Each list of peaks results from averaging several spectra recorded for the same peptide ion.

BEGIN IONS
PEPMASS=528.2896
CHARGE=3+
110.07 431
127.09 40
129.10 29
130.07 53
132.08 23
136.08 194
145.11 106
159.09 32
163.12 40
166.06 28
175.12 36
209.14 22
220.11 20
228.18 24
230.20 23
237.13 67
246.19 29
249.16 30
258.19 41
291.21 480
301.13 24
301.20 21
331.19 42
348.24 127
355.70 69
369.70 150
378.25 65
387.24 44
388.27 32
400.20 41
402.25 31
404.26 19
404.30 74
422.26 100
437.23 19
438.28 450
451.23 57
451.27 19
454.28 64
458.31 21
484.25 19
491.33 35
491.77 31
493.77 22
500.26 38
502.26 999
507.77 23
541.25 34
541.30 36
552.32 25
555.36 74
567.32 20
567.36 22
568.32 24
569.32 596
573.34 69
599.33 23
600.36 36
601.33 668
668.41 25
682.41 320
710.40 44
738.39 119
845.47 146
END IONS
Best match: (itraq4)-LEDVHYIMFK(itraq4) (very strong, 99%)
Modifications: an iTRAQ 4-plex tag on the N-terminus and an iTRAQ 4-plex tag on K10
Theoretical neutral mass: 1581.8469 Da
Backbone bonds with an ion: 9 of 9
Order not fixed by the main ion series: none
Annotated peaks: 110.07 imm(H), 136.08 imm(Y), 145.11 whole tag, 209.14 internal-VH-CO, 230.20 a1, 237.13 internal-VH, 258.19 b1, 291.21 y1, 301.13 internal-HY, 369.70 b5^2, 387.24 b2, 400.20 internal-VHY, 438.28 y2, 451.23 b6^2, 484.25 b3-H2O, 491.77 y6^2, 502.26 b3, 507.77 b7^2, 541.30 y7^2, 569.32 y3, 573.34 a4, 601.33 b4, 682.41 y4, 710.40 a5, 738.39 b5, 845.47 y5

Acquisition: Taxon: Plasmodium falciparum. Precursors were fragmented using HCD.